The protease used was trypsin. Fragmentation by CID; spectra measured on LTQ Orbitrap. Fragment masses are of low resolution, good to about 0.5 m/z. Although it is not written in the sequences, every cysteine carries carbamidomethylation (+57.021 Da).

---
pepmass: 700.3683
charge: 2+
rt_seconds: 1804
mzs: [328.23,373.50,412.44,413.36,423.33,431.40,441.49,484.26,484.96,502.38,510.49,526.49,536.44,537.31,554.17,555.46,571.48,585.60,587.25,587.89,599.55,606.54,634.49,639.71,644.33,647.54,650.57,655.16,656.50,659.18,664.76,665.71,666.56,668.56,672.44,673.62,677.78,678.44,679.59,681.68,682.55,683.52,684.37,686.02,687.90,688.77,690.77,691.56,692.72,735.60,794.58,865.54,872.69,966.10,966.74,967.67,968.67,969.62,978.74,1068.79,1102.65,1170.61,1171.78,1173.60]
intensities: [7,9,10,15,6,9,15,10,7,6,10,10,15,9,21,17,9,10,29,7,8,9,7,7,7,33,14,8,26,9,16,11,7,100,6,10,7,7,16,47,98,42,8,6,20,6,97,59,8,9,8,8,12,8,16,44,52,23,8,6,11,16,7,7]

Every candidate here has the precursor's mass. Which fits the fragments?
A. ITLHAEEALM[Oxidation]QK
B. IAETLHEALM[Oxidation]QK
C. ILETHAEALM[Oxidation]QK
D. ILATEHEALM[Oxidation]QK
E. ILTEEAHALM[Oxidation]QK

D
Matched fragment ions of the b and y series: 8 for A, 7 for B, 8 for C, 10 for D and 8 for E.

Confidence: strong, 95%
Annotated peaks: 587.25 = y10 2+; 1102.65 = y9; 510.49 = b5-H2O; 606.54 = y5; 735.60 = y6; 865.54 = b8; 978.74 = b9; 794.58 = b7; 1173.60 = y10